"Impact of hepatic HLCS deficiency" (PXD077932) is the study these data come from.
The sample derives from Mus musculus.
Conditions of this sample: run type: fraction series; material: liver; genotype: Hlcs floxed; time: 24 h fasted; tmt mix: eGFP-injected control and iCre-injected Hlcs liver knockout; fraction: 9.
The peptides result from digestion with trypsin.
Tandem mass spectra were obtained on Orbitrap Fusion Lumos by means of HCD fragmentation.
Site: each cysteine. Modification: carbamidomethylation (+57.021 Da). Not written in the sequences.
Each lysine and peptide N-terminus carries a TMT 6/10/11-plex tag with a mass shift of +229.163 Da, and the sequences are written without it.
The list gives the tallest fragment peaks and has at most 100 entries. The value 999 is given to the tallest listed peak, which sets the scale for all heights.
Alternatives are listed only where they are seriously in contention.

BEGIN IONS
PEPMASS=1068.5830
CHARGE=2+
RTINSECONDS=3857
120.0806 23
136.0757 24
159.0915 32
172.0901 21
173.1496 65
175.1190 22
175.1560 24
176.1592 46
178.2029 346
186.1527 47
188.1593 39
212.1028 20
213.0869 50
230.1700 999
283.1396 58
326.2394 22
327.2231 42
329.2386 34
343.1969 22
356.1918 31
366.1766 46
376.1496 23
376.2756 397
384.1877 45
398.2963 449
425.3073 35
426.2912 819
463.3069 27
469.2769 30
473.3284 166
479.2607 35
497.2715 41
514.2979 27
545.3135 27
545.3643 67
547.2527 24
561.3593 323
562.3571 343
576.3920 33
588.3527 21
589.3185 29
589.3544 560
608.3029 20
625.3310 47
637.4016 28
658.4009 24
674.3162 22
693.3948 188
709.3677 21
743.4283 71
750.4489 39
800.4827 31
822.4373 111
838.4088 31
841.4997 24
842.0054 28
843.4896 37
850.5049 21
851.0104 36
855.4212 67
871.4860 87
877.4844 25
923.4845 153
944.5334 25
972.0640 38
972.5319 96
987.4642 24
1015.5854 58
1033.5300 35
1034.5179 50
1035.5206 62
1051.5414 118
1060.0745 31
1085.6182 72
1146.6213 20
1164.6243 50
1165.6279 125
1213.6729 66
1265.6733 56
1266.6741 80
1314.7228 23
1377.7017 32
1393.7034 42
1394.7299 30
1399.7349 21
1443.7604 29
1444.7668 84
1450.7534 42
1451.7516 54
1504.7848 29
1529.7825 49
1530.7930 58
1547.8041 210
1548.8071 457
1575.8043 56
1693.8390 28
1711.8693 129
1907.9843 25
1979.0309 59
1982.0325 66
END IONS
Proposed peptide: PVYPGQTLQTEMWK
Confidence: 0.99
Mods: only the fixed ones
Monoisotopic mass: 2135.1491 Da
Precursor mass error: +1.1 ppm
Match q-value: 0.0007
Protein match: Peroxisomal multifunctional enzyme type 2 (Hsd17b4, P51660)
Location: 565-578
Protein's organism: Mus musculus
Ion assignments:
immonium Y: 136.0757
immonium W: 159.0915
tag ion: 230.1700
internal PGQ: 283.1396
b1: 327.2231
internal QTL: 343.1969
y1: 376.2756
internal PGQT: 384.1877
a2: 398.2963
b2: 426.2912
internal PGQTL: 497.2715
a3: 561.3593
y2: 562.3571
b3: 589.3544
internal PGQTLQ: 625.3310
y3: 693.3948
b5: 743.4283
y4: 822.4373
a6: 843.4896
b6: 871.4860
y5: 923.4845
a7: 944.5334
b7: 972.5319
y6-H2O: 1033.5300
y6-NH3: 1034.5179
y6-NH3 13C: 1035.5206
y6: 1051.5414
p-NH3++: 1060.0745
b8: 1085.6182
y7-H2O: 1146.6213
y7: 1164.6243
b9: 1213.6729
y8: 1265.6733
y8 13C: 1266.6741
b10: 1314.7228
b11: 1443.7604
y10: 1450.7534
y10 13C: 1451.7516
y11-H2O: 1529.7825
y11-NH3: 1530.7930
y11: 1547.8041
y12-NH3: 1693.8390